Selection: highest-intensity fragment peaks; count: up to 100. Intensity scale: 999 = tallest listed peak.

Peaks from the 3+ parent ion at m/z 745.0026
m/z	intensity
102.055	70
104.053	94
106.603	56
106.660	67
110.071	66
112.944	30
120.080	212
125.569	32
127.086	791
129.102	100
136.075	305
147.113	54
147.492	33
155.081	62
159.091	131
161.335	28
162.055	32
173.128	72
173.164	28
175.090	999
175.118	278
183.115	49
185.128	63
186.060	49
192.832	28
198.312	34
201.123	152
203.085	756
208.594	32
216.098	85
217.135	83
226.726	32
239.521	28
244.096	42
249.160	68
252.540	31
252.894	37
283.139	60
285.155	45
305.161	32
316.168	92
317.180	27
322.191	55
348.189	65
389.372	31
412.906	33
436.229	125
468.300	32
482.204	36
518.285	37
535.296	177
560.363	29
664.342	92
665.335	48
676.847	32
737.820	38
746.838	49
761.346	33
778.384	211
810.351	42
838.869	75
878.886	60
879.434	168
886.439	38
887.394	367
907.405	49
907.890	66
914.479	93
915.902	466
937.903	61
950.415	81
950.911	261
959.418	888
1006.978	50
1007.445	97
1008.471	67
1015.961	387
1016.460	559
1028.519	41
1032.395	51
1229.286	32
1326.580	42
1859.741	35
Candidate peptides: {"AMLSGPGQFAENETNEVNFR, carrying a sodium ion in place of a proton (+21.982 Da) at an undetermined site": 0.90}
Species: Homo sapiens
Annotation:
imm(E) 102.055
imm(M) 104.053
imm(F) 120.080
int. GP-CO 127.086
int. GP 155.081
int. LS-CO 173.128
a2 175.090
y1 175.118
int. LS-H2O 183.115
int. LS 201.123
b2 203.085
int. TN 216.098
int. PGQ 283.139
y2-NH3 305.161
b3 316.168
y2 322.191
y3 436.229
y4 535.296
y5 664.342
y12-NH3++ 737.820
y6-NH3 761.346
y6 778.384
y13++ 810.351
y14++ 838.869
y15-NH3++ 878.886
y7 879.434
y15++ 887.394
y16++ 915.902
y17-H2O++ 950.415
y17-NH3++ 950.911
y17++ 959.418
y18-NH3++ 1007.445
y8 1008.471
y18++ 1015.961
y18++ iso1 1016.460
y11-H2O 1326.580

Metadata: Sample organism: Homo sapiens. Digested with trypsin. Data were collected with HCD fragmentation on LTQ Orbitrap Velos.